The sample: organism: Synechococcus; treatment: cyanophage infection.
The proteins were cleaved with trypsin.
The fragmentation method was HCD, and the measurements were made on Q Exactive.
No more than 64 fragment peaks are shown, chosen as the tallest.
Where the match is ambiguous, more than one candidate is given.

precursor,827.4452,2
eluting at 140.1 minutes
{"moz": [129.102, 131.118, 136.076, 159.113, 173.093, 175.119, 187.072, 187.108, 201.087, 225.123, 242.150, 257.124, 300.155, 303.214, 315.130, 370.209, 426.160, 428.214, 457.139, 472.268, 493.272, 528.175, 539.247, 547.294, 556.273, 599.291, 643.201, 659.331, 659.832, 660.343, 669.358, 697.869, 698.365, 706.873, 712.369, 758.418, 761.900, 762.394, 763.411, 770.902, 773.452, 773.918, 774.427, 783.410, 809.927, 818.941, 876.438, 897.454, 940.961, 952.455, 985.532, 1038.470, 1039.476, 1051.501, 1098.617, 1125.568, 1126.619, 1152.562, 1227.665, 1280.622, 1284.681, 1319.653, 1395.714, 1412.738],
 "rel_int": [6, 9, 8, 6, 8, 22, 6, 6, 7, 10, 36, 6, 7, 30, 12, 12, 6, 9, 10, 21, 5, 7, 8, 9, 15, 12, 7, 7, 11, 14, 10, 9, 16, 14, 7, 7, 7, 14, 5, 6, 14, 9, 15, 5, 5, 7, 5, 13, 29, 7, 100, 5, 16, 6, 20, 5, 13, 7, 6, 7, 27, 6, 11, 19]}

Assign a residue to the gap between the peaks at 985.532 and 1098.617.
Gap 113.085: leucine or isoleucine (L/I), residue mass 113.084.

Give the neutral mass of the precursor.
1652.876 Da. Working: subtract the proton mass 1.00728 from the m/z, then multiply by 2.

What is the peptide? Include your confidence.
IQQGEIPDILEDKR
Match confidence: 0.99

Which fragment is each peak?
y1 175.12
internal GE 187.07
b2-NH3 225.12
b2 242.15
internal QQ 257.12
internal GEI 300.16
y2 303.21
internal QGE 315.13
b3 370.21
internal QGEI 428.21
y8(2+) 493.27
b5-NH3 539.25
b5 556.27
b6 669.36
y12-H2O(2+) 697.87
y12-NH3(2+) 698.37
y12(2+) 706.87
y13-H2O(2+) 761.90
y13-NH3(2+) 762.39
y13(2+) 770.90
y6 773.45
y8 985.53
y9 1098.62
y10 1227.67
y11 1284.68
y12-NH3 1395.71
y12 1412.74

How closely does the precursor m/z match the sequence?
Using the theoretical m/z of 827.4440, one obtains an error of +1.5 ppm.

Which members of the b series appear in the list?
b2, b3, b5 and b6.

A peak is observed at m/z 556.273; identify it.
m/z 556.273 is b5: the first 5 residues (IQQGE), charge 1+.